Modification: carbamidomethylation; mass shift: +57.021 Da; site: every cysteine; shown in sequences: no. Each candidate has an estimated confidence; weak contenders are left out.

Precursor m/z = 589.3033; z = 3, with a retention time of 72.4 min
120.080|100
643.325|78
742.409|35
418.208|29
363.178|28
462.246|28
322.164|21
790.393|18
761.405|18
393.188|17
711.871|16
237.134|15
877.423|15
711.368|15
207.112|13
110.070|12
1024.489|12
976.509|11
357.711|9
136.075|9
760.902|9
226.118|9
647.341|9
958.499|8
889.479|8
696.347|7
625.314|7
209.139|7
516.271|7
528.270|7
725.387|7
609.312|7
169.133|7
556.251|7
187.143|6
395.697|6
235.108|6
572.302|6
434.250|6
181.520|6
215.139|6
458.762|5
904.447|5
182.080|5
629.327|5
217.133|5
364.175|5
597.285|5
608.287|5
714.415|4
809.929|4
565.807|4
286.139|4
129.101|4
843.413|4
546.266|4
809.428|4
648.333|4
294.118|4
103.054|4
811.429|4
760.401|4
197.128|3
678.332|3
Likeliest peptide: LTNKDAVFSFPQHVY (confident)
Modified residues: none
Formula: C83H120N20O23
Theoretical neutral mass: 1764.8835 Da
Precursor error: +2.6 ppm
Share of listed intensity explained: 69%
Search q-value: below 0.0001
Protein match: 40S ribosomal protein S7 (RPS7, A0A125YZ19)
Precursor neutral mass: 1764.888 Da
Explained peaks: 182.080 y1 | 418.208 y3 | 546.266 y4 | 643.325 y5 | 322.164 y5^2+ | 790.393 y6 | 395.697 y6^2+ | 877.423 y7 | 1024.489 y8 | 215.139 b2 | 572.302 b5 | 742.409 b7 | 889.479 b8 | 976.509 b9 | 197.128 b2-H2O | 725.387 b7-NH3 | 958.499 b9-H2O | 187.143 a2 | 714.415 a7 | 207.112 internal FS-CO | 209.139 internal HV-CO | 226.118 internal PQ | 235.108 internal FS | 237.134 internal HV | 286.139 internal DAV | 363.178 internal PQH | 462.246 internal PQHV | 110.070 immonium H | 120.080 immonium F | 136.075 immonium Y

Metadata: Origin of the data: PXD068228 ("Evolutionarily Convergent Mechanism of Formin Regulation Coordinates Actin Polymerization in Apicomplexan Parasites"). Sampled organism(s): Toxoplasma gondii ME49. Sample conditions: strain: ME49; extract: in-gel tryptic digest. Digestion: trypsin. The mass spectrometer was Orbitrap Eclipse.